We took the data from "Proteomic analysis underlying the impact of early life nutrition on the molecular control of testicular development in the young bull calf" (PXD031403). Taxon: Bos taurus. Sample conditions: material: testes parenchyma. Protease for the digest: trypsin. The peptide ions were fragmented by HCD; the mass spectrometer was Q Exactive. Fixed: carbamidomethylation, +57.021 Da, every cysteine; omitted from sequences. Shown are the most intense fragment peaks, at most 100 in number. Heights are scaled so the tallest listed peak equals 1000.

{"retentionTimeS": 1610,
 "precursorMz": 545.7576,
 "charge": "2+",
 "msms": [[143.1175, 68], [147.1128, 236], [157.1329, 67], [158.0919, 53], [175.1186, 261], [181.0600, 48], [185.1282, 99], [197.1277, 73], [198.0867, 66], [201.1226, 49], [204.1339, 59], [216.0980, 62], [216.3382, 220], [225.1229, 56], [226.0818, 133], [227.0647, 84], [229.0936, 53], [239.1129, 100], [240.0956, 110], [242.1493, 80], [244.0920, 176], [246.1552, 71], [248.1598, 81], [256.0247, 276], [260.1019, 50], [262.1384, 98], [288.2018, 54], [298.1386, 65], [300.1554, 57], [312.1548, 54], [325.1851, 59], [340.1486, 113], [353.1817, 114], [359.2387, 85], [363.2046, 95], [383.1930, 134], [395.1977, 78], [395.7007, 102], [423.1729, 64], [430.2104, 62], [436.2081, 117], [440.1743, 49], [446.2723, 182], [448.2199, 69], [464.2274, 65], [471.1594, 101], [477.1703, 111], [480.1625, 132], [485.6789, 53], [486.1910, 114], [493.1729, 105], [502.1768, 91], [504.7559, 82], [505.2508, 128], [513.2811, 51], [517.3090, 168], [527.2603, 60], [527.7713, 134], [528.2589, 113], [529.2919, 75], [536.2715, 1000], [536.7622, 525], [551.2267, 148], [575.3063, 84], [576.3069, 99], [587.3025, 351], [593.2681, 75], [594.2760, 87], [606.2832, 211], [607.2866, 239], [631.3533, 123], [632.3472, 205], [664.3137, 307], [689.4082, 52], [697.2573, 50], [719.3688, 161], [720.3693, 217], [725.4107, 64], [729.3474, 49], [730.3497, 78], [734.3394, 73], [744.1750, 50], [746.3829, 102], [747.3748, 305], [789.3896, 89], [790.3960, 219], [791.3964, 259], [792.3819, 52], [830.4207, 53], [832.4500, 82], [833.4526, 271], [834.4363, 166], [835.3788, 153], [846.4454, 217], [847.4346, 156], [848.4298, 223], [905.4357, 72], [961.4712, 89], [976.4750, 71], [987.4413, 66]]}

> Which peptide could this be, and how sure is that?
QDIM[+15.9949]PEVDK (confidence 99%)

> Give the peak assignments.
y1 at 147.11, a2 at 216.10, b2-H2O at 226.08, b2-NH3 at 227.06, b2 at 244.09, y2 at 262.14, b3-NH3 at 340.15, y5 at 587.30, y6 at 734.34
Apparently also in the isolation window: QDVDNASLAR, charge 2, m/z 544.77; its peaks: y1 at 175.12, y2 at 246.16, y3 at 359.24, y4 at 446.27, y5 at 517.31, y6 at 631.35, y7 at 746.38